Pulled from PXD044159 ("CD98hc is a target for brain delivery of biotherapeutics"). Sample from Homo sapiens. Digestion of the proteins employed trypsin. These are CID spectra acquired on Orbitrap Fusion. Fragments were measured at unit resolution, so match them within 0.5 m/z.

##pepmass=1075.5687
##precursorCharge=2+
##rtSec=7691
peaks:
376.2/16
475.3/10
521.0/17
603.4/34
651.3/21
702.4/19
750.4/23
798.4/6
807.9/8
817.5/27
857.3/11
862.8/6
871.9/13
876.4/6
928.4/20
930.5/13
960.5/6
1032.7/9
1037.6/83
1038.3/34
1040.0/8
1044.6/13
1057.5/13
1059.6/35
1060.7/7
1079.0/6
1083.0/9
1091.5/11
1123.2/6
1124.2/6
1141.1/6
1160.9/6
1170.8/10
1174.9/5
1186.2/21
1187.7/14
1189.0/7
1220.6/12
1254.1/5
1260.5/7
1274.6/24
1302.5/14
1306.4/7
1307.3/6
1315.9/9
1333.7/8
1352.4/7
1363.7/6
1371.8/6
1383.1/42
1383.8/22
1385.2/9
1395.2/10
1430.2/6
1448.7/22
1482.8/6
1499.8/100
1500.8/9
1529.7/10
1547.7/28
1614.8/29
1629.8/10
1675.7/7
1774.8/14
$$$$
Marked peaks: 376.2 -> y1; 475.3 -> y2; 603.4 -> y3; 651.3 -> b5; 702.4 -> y4; 750.4 -> y11++; 807.9 -> y12++; 817.5 -> y5; 862.8 -> y13-H2O++; 871.9 -> y13++; 876.4 -> b7; 928.4 -> y14++; 930.5 -> y6; 1059.6 -> y7; 1060.7 -> y7 13C; 1091.5 -> b9; 1187.7 -> y8; 1220.6 -> b10; 1274.6 -> y9; 1333.7 -> b11; 1448.7 -> b12; 1482.8 -> y11-NH3; 1499.8 -> y11; 1500.8 -> y11 13C; 1529.7 -> b13-H2O; 1547.7 -> b13; 1614.8 -> y12; 1675.7 -> b14; 1774.8 -> b15
Leading candidate: FFLQDPQSQELDVQVK(tmt) - high, 99%
Protein match: Extended synaptotagmin-1 (ESYT1, Q9BSJ8); Neutral mass: 2149.123 Da